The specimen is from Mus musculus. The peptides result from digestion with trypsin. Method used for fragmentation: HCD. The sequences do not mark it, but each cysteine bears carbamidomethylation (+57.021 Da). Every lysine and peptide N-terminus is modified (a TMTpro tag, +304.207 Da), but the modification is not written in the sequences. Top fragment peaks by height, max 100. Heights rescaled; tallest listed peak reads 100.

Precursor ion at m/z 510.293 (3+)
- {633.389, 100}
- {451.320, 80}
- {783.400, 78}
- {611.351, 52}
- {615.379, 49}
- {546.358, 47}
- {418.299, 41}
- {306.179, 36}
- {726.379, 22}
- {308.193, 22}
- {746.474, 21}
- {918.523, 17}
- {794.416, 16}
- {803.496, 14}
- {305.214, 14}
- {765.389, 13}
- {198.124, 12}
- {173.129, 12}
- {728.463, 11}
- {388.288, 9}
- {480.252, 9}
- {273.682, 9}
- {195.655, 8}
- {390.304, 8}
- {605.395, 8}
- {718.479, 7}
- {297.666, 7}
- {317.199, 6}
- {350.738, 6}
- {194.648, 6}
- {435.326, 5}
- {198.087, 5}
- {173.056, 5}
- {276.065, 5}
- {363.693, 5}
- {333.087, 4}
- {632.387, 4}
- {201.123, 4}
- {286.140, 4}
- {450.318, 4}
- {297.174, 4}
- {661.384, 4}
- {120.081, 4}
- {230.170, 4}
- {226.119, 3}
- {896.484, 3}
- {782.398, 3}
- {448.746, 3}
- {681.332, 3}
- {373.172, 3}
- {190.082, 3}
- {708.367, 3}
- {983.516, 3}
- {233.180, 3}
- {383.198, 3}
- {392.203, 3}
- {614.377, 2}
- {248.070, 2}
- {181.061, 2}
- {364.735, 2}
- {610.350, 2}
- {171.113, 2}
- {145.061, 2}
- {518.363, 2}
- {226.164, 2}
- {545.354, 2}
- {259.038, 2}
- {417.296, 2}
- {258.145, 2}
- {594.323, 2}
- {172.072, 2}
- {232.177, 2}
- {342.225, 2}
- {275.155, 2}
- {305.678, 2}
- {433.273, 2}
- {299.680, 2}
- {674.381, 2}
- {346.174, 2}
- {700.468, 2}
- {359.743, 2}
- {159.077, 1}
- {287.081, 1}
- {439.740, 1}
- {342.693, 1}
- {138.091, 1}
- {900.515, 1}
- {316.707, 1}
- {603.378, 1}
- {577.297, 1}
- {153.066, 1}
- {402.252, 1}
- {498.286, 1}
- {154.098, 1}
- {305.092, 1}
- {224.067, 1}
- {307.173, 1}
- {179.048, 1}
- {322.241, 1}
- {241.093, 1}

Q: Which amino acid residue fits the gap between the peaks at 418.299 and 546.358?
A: Difference 128.059, in line with glutamine (Q) (residue mass 128.059).

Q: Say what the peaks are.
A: 451.32 [y1 +K]; 226.16 [y1^2]; 611.35 [y2 +C]; 306.18 [y2^2]; 726.38 [y3 +D]; 363.69 [y3^2]; 783.40 [y4 +G]; 392.20 [y4^2]; 896.48 [y5 +L]; 448.75 [y5^2]; 983.52 [y6 +S]; 418.30 [b1 +I]; 546.36 [b2 +Q]; 633.39 [b3 +S]; 746.47 [b4 +L]; 803.50 [b5 +G]; 918.52 [b6 +D]; 594.32 [y2-17]; 297.67 [y2-17^2]; 708.37 [y3-18]; 765.39 [y4-18]; 383.20 [y4-18^2]; 439.74 [y5-18^2]; 615.38 [b3-18]; 728.46 [b4-18]; 900.52 [b6-18]; 390.30 [a1]; 518.36 [a2]; 605.40 [a3]; 718.48 [a4]; 145.06 [internal GD-28]; 171.11 [internal LG]; 173.06 [internal GD]; 173.13 [internal SL-28]; 201.12 [internal SL]; 248.07 [internal DC-28]; 258.15 [internal SLG]; 276.07 [internal DC]; 286.14 [internal LGD]; 333.09 [internal GDC]; 373.17 [internal SLGD]; 305.21 [cleaved tag]

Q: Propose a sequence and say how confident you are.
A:
1. IQSLGDCK (confidence 99%)

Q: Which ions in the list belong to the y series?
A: y1, y2, y3, y4, y5 and y6.